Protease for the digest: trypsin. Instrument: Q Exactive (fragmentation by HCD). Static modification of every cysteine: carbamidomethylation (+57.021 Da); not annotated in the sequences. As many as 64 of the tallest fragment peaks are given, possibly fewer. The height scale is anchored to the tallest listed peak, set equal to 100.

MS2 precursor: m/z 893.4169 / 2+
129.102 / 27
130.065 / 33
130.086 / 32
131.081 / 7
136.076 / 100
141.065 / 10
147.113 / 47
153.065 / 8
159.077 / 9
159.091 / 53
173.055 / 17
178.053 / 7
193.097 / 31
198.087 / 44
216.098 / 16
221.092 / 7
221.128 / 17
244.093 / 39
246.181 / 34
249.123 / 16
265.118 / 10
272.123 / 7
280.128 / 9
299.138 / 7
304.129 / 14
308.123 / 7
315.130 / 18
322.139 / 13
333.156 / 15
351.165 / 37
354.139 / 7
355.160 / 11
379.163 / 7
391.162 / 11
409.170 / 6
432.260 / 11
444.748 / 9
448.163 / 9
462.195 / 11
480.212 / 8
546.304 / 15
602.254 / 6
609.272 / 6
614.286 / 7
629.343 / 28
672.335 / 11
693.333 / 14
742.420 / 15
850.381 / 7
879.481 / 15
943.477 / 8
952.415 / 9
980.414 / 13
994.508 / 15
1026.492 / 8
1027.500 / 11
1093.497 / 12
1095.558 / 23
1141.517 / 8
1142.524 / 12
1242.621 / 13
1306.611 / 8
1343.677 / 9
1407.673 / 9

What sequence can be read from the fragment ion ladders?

For precursor m/z 893.4169 and charge 2+: neutral mass 1784.819 Da.

In the y series, reading runs from the C-terminus and begins at water plus a proton (19.018):
y1 147.113: +128.095 = K
y2 246.181: +99.068 = V
y3 432.260: +186.079 = W
y4 546.304: +114.044 = N
y5 693.333: +147.029 = M(+15.99)
y7 943.477: +250.144 = a mass that would fit H + L/I
y(n) 1306.611: +363.134 = an open gap
y(n) 1407.673: +101.062 = T
Step from the final y ion to the whole peptide (MH+): 378.15 = an open gap

b ions, from the N-terminus, starting at a proton (1.007):
b2 159.077: +158.070 = a mass that would fit A + S, or G + T
b3 216.098: +57.021 = G
b4 379.163: +163.065 = Y
b5 480.212: +101.049 = T
b(n) 980.414: +500.202 = an open gap
b(n) 1093.497: +113.083 = L/I

b 980.414 plus y 943.477 differs from the neutral mass plus two protons by 137.06 = H

These singly charged ions give only part of the sequence: [gap 158.070]GYT[gap 363.134]HLM[Oxidation]NWVK. I and L are not distinguished.

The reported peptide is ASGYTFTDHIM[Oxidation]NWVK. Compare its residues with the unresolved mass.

AS accounts for the 158.070 gap (calc. 158.069).
FTD accounts for the 363.134 gap (calc. 363.143).
Its calculated mass is 1784.819 Da, and the precursor gives 1784.819.

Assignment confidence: almost certain, 99%
Fragment ions: y1 at 147.113; y2 at 246.181; y3 at 432.260; y4 at 546.304; y5 at 693.333; y7 at 943.477; y10 at 1306.611; y11 at 1407.673; b2 at 159.077; b3 at 216.098; b4 at 379.163; b5 at 480.212; b9 at 980.414; b10 at 1093.497; y1-H2O at 129.102; y1-NH3 at 130.086; y5-CH4SO at 629.343; y6-CH4SO at 742.420; y7-CH4SO at 879.481; y8-CH4SO at 994.508; y9-CH4SO at 1095.558; y9-NH3 at 1142.524; y10-CH4SO at 1242.621; y11-CH4SO at 1343.677; b2-H2O at 141.065; b3-H2O at 198.087; b5-H2O at 462.195; b6-H2O at 609.272; a2 at 131.081; a4 at 351.165; a9 at 952.415; int(GY-CO) at 193.097; int(GY) at 221.092; int(TF-CO) at 221.128; int(TF) at 249.123; int(YT) at 265.118; int(GYT-H2O) at 304.129; int(SGY) at 308.123; int(GYT) at 322.139; int(TDH) at 354.139; int(SGYT) at 409.170; int(M[Oxidation]NW) at 448.163; immonium Y at 136.076; immonium W at 159.091